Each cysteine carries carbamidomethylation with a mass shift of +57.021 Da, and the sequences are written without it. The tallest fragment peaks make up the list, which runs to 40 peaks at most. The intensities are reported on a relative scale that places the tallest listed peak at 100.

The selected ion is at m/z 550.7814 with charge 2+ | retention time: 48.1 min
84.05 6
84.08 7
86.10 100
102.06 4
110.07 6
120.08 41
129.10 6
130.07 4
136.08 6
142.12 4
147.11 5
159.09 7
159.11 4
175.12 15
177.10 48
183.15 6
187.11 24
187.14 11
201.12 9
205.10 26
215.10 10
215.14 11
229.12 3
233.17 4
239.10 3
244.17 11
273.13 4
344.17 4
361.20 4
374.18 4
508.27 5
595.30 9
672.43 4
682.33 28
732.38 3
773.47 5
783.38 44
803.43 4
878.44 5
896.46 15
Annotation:
86.10	imm L/I
120.08	imm F
159.09	imm W
175.12	y1
177.10	a2
187.14	internal LT-28
205.10	b2
215.14	internal LT
344.17	y2-17
361.20	y2
508.27	y3
595.30	y4
682.33	y5
783.38	y6
896.46	y7
Call: GFLTSSFWR (99%)
Modifications: none | Molecular formula: C53H73N13O13 | Calculated monoisotopic mass: 1099.5451 Da | Explained intensity: 71% | Cleavages seen: 7 of 8 | Measured neutral mass: 1099.548 Da | Order not shown by the fragments: G1-F2

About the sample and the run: Source species: Homo sapiens. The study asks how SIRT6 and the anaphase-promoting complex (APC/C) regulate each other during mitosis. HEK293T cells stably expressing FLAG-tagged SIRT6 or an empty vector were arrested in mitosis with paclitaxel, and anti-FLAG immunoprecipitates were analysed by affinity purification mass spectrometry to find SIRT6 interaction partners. Conditions of this sample: strain: HEK293T; material: cells; treatment: paclitaxel (mitotic arrest); time: mitosis; medium: DMEM with 10% fetal bovine serum; extract: anti-FLAG immunoprecipitation, in-gel digest. The peptides come from proteins digested with trypsin. Acquired on Q Exactive HF with HCD.